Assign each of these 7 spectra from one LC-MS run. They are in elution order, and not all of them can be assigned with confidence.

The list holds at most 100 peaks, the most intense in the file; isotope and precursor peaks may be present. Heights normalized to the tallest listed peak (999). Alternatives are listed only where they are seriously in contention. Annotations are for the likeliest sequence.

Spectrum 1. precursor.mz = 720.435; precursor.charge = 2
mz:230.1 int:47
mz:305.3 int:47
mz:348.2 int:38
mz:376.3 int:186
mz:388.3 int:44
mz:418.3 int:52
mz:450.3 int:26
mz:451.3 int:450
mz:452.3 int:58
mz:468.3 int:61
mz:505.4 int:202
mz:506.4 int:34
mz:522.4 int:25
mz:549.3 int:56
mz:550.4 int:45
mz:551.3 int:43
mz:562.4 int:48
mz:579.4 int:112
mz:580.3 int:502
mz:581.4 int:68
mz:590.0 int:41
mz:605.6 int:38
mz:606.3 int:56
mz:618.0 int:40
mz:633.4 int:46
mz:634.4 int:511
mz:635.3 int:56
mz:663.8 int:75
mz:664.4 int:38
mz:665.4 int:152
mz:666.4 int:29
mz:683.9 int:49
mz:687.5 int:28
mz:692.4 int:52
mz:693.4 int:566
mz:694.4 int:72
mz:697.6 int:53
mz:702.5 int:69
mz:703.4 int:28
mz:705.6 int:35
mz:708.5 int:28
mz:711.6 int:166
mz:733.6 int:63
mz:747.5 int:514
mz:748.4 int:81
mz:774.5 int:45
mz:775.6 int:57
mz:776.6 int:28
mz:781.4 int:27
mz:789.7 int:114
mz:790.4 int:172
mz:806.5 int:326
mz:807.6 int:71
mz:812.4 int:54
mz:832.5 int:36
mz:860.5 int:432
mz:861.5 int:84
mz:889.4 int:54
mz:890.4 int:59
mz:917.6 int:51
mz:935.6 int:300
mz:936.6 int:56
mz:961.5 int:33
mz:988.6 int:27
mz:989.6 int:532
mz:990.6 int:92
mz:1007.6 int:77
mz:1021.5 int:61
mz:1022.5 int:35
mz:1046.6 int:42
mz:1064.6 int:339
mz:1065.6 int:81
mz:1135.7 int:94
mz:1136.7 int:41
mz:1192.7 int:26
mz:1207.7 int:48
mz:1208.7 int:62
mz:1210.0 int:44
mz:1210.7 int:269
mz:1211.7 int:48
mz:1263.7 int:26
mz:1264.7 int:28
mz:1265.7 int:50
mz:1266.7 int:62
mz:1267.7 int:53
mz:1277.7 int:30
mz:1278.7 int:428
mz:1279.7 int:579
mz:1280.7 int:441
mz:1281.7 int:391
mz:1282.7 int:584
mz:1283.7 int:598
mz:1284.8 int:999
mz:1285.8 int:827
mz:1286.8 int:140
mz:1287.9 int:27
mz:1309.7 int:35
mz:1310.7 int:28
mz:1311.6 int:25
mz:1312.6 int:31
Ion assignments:
- y(1), 451.3
- y(2), 580.3
- y(3), 693.4
- y(4), 806.5
- y(5), 935.6
- y(6), 1064.6
- b(1), 376.3
- b(2), 505.4
- b(3), 634.4
- b(4), 747.5
- b(5), 860.5
- b(6), 989.6
- y(2)-H2O, 562.4
- y(5)-H2O, 917.6
- y(6)-H2O, 1046.6
- a(1), 348.2
- a(3), 606.3
- a(5), 832.5
- a(6), 961.5
- p-H2O 2+, 711.6
- y(1) isotope, 452.3
- b(2) isotope, 506.4
- y(2) isotope, 581.4
- b(3) isotope, 635.3
- y(3) isotope, 694.4
- b(4) isotope, 748.4
- y(4) isotope, 807.6
- b(5) isotope, 861.5
- y(5) isotope, 936.6
- b(6) isotope, 990.6
- y(6) isotope, 1065.6
Candidate peptides:
  [+304.2071]-AEEILEK[+304.2071] 0.85
Chemical formula: C52[13C]14H112N10[15N]4O20 | Share of listed intensity explained: 42%

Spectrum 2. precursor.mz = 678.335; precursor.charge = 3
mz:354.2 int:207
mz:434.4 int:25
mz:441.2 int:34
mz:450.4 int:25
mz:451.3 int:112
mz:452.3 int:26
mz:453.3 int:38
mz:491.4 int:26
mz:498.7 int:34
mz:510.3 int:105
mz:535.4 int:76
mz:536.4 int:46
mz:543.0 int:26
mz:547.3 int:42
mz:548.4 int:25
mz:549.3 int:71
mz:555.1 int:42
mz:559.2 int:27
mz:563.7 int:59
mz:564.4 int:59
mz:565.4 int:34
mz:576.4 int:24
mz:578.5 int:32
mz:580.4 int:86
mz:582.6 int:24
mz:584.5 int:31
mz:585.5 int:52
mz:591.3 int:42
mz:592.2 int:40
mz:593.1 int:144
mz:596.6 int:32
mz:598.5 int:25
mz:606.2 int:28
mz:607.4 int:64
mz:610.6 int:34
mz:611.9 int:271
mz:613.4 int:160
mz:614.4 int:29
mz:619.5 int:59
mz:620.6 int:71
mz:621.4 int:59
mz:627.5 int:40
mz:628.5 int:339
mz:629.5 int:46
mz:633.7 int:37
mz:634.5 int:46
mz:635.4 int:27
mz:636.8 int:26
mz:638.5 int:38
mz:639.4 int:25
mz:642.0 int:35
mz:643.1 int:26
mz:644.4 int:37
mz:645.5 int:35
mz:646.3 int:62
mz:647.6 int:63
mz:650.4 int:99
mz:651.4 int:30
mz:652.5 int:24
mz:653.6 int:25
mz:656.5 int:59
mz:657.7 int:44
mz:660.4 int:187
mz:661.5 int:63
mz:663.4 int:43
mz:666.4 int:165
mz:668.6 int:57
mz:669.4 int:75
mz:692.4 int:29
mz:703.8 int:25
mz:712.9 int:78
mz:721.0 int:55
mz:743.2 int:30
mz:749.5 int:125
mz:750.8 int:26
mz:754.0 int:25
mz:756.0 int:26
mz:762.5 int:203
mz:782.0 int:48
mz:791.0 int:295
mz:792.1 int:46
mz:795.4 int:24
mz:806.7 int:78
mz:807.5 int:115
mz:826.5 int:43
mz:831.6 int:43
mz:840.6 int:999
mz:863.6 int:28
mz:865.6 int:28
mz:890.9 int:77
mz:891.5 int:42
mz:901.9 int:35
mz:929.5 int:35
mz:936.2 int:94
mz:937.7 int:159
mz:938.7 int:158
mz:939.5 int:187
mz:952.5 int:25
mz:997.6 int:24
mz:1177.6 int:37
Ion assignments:
- y(3), 354.2
- y(4), 453.3
- y(5), 510.3
- y(7), 666.4
- y(8), 795.4
- b(4), 619.5
- b(13) 2+, 762.5
- b(14) 2+, 791.0
- b(15) 2+, 840.6
- b(17) 2+, 939.5
Candidate peptides:
  [+304.2071]-SVGASDGSSWEGVGVTPH 0.90
Chemical formula: C81[13C]7H134N22[15N]2O31 | Share of listed intensity explained: 31% | Source protein: Retinol-binding protein 3 (RBP3, P10745)

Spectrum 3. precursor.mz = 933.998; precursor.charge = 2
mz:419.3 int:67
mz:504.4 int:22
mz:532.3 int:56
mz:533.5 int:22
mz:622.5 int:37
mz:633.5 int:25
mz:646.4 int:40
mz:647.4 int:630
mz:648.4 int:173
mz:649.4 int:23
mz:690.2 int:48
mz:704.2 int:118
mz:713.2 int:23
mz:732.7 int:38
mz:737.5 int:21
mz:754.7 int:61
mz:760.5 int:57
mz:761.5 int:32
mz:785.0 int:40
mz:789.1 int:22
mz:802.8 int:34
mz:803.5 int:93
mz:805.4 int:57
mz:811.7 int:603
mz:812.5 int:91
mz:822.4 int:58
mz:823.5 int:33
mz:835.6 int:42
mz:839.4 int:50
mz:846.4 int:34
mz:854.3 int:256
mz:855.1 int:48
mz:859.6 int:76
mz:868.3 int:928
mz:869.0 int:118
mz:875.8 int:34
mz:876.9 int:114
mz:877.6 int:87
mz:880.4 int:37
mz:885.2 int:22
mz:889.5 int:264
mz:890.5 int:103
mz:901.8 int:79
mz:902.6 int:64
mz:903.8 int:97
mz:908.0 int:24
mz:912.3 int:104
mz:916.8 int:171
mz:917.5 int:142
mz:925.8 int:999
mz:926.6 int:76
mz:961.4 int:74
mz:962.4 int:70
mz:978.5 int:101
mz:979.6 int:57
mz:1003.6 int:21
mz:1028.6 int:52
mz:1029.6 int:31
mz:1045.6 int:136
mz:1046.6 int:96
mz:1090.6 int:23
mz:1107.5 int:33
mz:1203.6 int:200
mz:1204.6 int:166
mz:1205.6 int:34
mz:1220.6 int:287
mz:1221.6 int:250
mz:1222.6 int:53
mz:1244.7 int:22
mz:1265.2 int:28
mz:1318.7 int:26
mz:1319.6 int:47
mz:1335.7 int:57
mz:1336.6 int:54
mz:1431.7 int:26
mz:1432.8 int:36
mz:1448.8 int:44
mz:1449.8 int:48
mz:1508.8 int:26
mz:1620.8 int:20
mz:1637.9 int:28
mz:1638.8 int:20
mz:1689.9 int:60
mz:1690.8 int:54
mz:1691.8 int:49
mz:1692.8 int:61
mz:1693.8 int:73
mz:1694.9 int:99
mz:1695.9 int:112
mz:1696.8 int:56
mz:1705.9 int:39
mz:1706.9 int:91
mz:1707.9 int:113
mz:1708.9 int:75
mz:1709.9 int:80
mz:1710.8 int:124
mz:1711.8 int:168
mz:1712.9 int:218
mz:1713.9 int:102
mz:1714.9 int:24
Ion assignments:
- y(7), 822.4
- y(8), 978.5
- y(9), 1107.5
- y(10), 1220.6
- y(11), 1335.7
- y(12), 1448.8
- b(1), 419.3
- b(2), 532.3
- b(3), 647.4
- b(4), 760.5
- b(5), 889.5
- b(6), 1045.6
- b(9) 2+, 704.2
- b(11) 2+, 811.7
- b(12) 2+, 868.3
- y(7)-NH3, 805.4
- y(8)-NH3, 961.4
- y(9)-NH3, 1090.6
- y(10)-NH3, 1203.6
- y(11)-NH3, 1318.7
- y(12)-NH3, 1431.7
- b(6)-NH3, 1028.6
- a(2), 504.4
- a(12), 1706.9
- b(2) isotope, 533.5
- b(3) isotope, 648.4
- b(4) isotope, 761.5
- y(7) isotope, 823.5
- b(5) isotope, 890.5
- y(8) isotope, 979.6
- b(6)-NH3 isotope, 1029.6
- b(6) isotope, 1046.6
- y(10)-NH3 isotope, 1204.6
- y(10) isotope, 1221.6
- y(11) isotope, 1336.6
- y(12) isotope, 1449.8
Candidate peptides:
  [+304.2071]-NLDIERPTYTNLN 0.99
Chemical formula: C75[13C]7H132N20[15N]2O27 | Share of listed intensity explained: 50%

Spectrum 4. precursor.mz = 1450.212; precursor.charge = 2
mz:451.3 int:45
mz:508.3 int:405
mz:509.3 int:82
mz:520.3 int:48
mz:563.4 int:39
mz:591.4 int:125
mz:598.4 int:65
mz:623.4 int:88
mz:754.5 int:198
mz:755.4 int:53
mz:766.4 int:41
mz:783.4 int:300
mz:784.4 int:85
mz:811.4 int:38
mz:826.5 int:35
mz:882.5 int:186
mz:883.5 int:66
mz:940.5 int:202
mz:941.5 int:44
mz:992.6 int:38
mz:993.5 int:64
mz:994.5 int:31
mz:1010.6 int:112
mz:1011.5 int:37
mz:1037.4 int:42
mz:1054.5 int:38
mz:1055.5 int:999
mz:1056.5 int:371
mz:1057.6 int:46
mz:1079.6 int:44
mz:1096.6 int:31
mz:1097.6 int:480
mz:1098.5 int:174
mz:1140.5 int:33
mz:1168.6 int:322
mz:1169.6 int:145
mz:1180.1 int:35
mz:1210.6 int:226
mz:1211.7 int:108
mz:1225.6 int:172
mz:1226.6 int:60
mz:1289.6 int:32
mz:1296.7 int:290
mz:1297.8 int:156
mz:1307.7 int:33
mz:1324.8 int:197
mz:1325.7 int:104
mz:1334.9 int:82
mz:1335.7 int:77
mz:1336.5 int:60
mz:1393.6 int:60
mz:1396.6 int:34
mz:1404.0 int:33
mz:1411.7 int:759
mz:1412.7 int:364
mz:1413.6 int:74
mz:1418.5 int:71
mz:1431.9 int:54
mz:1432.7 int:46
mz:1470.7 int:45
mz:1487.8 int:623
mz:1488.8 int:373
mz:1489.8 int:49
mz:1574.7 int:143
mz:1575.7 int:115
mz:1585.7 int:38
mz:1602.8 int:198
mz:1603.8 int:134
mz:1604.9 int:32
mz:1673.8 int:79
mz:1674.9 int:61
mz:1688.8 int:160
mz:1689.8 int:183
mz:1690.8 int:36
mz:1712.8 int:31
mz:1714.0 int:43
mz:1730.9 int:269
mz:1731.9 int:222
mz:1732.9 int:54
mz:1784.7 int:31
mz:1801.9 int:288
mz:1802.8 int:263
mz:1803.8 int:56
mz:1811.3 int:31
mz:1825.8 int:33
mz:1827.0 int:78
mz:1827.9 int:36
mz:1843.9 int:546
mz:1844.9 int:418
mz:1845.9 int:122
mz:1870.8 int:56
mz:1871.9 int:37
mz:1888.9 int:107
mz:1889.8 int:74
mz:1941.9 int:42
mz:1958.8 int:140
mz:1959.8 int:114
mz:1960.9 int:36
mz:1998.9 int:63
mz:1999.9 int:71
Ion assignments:
- y(1), 451.3
- y(2), 508.3
- y(3), 623.4
- y(4), 783.4
- y(5), 882.5
- y(6), 1010.6
- y(7), 1097.6
- y(8), 1210.6
- y(9), 1324.8
- y(10), 1487.8
- y(11), 1602.8
- y(12), 1673.8
- y(13), 1730.9
- y(14), 1843.9
- y(15), 1958.8
- b(3), 520.3
- b(4), 591.4
- b(5), 754.5
- b(6), 811.4
- b(7), 940.5
- b(8), 1055.5
- b(9), 1168.6
- b(10), 1225.6
- b(11), 1296.7
- b(12), 1411.7
- b(13), 1574.7
- b(14), 1688.8
- b(15), 1801.9
- b(16), 1888.9
- y(4)-NH3, 766.4
- y(6)-H2O, 992.6
- y(6)-NH3, 993.5
- y(7)-H2O, 1079.6
- y(9)-NH3, 1307.7
- y(10)-NH3, 1470.7
- y(11)-NH3, 1585.7
- y(13)-H2O, 1712.8
- y(14)-NH3, 1827.0
- y(15)-NH3, 1941.9
- b(8)-H2O, 1037.4
- b(12)-H2O, 1393.6
- b(17)-H2O, 1998.9
- a(4), 563.4
- y(2) isotope, 509.3
- b(5) isotope, 755.4
- y(4) isotope, 784.4
- y(5) isotope, 883.5
- b(7) isotope, 941.5
- y(6)-NH3 isotope, 994.5
- y(6) isotope, 1011.5
- b(8) isotope, 1056.5
- y(7) isotope, 1098.5
- b(9) isotope, 1169.6
- y(8) isotope, 1211.7
- b(10) isotope, 1226.6
- b(11) isotope, 1297.8
- y(9) isotope, 1325.7
- b(12) isotope, 1412.7
- y(10) isotope, 1488.8
- b(13) isotope, 1575.7
- y(11) isotope, 1603.8
- y(12) isotope, 1674.9
- b(14) isotope, 1689.8
- y(13) isotope, 1731.9
- b(15) isotope, 1802.8
- y(14)-NH3 isotope, 1827.9
- y(14) isotope, 1844.9
- b(16) isotope, 1889.8
- y(15) isotope, 1959.8
Candidate peptides:
  [+304.2071]-TGGAYGEDLGADYNLSQVC[+57.0215]DGK[+304.2071] via the M+1 peak 0.99
Chemical formula: C111[13C]14H194N28[15N]4O44S | Share of listed intensity explained: 89% | Source protein: Fatty acid synthase (FASN, P49327)

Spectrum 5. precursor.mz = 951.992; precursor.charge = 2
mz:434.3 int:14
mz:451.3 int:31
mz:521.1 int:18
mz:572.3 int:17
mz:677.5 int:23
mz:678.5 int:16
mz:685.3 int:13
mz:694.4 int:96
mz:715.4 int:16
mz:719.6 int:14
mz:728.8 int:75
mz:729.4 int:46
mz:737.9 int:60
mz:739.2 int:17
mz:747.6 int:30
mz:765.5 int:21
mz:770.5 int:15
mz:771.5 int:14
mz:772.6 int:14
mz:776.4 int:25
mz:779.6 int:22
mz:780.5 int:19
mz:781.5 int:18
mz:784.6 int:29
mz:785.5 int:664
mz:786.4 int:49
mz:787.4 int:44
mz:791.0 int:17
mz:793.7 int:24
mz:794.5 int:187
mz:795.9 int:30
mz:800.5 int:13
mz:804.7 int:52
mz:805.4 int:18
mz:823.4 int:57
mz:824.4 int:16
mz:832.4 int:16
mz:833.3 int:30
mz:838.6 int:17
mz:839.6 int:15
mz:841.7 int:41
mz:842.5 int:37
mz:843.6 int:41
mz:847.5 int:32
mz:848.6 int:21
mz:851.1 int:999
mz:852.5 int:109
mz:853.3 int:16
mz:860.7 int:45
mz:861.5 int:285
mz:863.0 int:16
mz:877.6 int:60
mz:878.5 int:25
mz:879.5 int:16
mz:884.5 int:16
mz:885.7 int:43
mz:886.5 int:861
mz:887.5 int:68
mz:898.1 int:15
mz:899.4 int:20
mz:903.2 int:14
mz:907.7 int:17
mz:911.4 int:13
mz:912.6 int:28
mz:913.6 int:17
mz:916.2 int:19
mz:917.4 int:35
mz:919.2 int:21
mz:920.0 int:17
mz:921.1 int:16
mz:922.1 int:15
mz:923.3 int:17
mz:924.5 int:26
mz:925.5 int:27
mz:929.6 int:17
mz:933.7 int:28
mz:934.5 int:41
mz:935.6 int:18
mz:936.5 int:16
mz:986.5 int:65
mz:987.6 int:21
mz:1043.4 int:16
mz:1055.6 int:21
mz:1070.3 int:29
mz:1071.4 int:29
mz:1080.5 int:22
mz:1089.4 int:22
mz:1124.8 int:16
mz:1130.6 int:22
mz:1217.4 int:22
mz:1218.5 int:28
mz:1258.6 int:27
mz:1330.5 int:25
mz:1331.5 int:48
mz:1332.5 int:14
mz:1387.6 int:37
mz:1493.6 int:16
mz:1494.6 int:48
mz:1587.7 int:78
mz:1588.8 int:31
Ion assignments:
- y(9), 917.4
- y(10), 1080.5
- b(4), 823.4
- b(5), 986.5
- b(7), 1130.6
- b(8), 1258.6
- b(9), 1387.6
- b(11), 1587.7
- b(4) isotope, 824.4
- b(5) isotope, 987.6
- b(11) isotope, 1588.8
Candidate peptides:
  [+304.2071]-EQNFYGSQESIIAL 0.90
Chemical formula: C79[13C]7H132N18[15N]2O28 | Share of listed intensity explained: 7% | Source protein: Damage-control phosphatase ARMT1 (ARMT1, Q9H993)

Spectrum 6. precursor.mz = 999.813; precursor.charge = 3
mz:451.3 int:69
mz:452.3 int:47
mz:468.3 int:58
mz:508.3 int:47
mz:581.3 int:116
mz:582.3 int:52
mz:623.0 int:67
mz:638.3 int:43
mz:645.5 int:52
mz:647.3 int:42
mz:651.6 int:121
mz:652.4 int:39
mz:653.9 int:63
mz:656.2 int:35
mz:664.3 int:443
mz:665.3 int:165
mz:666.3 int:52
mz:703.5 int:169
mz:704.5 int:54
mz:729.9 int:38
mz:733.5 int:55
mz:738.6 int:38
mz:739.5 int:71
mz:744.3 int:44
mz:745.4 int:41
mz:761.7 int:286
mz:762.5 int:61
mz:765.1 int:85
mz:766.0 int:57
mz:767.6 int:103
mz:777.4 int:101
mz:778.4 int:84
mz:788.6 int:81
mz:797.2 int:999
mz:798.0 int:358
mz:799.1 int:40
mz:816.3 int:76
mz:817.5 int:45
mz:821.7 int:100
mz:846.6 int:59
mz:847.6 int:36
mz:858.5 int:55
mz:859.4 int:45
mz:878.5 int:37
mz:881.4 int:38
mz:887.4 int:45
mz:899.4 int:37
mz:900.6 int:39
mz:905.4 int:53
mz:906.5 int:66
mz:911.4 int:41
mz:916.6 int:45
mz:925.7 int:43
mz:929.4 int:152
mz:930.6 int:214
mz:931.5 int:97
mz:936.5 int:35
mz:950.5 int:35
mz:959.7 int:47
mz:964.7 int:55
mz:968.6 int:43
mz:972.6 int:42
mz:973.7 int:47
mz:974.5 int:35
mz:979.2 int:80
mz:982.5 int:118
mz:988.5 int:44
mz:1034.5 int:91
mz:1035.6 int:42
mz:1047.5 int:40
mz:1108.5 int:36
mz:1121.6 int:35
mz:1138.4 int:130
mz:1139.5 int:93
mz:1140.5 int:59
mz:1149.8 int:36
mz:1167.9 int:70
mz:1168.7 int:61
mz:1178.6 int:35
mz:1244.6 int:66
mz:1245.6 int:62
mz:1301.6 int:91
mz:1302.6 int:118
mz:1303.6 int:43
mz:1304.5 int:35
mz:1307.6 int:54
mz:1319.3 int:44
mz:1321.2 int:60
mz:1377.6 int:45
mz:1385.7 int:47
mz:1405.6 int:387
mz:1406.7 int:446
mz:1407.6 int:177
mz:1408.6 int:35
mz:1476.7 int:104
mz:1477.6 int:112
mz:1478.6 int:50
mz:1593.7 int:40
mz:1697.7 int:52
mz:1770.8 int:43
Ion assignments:
- y(5), 664.3
- y(6), 777.4
- y(7), 905.4
- y(8), 1034.5
- y(10), 1244.6
- y(11), 1301.6
- y(11) 2+, 651.6
- y(13) 2+, 761.7
- y(14) 2+, 797.2
- y(17) 2+, 930.6
- b(1), 468.3
- b(2), 581.3
- b(6), 1138.4
- b(9), 1405.6
- b(9) 2+, 703.5
- b(10), 1476.7
- b(11) 2+, 767.6
- b(15) 2+, 982.5
- y(5)-NH3, 647.3
- y(7)-H2O, 887.4
- b(2) isotope, 582.3
- y(5) isotope, 665.3
- y(8) isotope, 1035.6
- b(6) isotope, 1139.5
- y(10) isotope, 1245.6
- b(10) isotope, 1477.6
Candidate peptides:
  [+304.2071]-YIYDQC[+47.9847]PAVAGYGPIEQLPDYNR 0.80

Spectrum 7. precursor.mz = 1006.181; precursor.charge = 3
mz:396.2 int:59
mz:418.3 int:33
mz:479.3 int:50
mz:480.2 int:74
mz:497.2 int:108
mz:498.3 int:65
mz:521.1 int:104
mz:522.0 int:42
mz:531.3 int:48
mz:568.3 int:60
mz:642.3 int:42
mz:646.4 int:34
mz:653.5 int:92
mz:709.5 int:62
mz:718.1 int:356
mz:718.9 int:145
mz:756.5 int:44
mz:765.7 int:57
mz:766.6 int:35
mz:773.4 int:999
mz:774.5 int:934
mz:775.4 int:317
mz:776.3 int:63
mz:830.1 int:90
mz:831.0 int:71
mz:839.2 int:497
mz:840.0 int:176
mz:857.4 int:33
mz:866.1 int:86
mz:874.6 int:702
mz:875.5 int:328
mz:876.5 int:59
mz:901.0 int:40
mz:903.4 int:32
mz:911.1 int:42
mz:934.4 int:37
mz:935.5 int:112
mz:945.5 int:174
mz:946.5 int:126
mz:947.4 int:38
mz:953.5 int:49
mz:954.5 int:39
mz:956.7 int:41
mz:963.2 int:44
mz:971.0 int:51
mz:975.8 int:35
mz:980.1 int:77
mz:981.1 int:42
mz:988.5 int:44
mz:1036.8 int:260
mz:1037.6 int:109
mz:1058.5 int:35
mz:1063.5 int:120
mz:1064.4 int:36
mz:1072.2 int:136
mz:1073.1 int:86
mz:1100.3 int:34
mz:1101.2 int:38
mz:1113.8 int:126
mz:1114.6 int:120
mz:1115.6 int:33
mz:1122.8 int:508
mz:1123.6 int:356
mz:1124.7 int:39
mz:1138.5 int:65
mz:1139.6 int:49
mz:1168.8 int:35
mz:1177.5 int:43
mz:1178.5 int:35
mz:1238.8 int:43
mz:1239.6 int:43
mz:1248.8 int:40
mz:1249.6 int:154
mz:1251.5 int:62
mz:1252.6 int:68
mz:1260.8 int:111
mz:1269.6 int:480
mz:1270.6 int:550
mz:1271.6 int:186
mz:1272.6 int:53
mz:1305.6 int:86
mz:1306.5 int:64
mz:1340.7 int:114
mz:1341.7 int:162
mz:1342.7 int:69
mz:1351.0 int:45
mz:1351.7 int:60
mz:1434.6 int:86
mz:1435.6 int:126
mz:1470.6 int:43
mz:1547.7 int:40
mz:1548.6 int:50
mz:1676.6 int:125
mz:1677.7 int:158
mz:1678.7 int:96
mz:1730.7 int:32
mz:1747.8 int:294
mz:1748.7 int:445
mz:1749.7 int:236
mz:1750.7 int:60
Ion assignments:
- y(4), 480.2
- y(7), 773.4
- y(9), 945.5
- y(10), 1058.5
- y(13), 1269.6
- y(14), 1340.7
- b(1), 418.3
- b(2), 531.3
- b(3), 646.4
- b(5), 934.4
- b(6), 1063.5
- b(7), 1177.5
- b(8), 1305.6
- b(8) 2+, 653.5
- b(9) 2+, 718.1
- b(10), 1547.7
- b(11) 2+, 839.2
- b(12), 1747.8
- b(12) 2+, 874.6
- b(15) 2+, 980.1
- b(16) 2+, 1036.8
- b(17) 2+, 1072.2
- b(18) 2+, 1122.8
- y(8)-NH3, 857.4
- b(18)-H2O 2+, 1113.8
- b(22)-H2O 2+, 1341.7
- b(9) or b(24)-H2O 2+, 1434.6
- y(9) isotope, 946.5
- b(6) isotope, 1064.4
- b(7) isotope, 1178.5
- b(8) isotope, 1306.5
Candidate peptides:
  [+304.2071]-LLDQC[+57.0215]ENQELEAPGGIATPPVYGQL 0.99
Chemical formula: C126[13C]7H211N31[15N]2O44S | Share of listed intensity explained: 44% | Source protein: COP9 signalosome complex subunit 8 (COPS8, Q99627)

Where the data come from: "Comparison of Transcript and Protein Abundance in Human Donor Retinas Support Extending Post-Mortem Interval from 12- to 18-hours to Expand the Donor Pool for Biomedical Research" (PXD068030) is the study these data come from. The sample was prepared from Homo sapiens. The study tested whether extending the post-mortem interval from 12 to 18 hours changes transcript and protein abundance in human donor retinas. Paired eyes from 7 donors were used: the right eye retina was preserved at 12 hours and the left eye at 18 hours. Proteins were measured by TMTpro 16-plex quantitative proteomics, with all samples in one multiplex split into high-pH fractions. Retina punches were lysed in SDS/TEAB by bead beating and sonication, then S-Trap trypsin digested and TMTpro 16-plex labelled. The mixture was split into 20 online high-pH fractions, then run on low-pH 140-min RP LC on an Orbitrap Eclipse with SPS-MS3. Experimental condition: material: retina (macular punch inferior to fovea); mixed in multiplex: post-mortem interval 12 h and 18 h, 7 donors; fraction: high pH fraction 21% acetonitrile. Peptides were generated by digestion with trypsin. MS/MS on Orbitrap Eclipse, fragmentation by CID. MS2 resolution: low (0.5 m/z tolerance).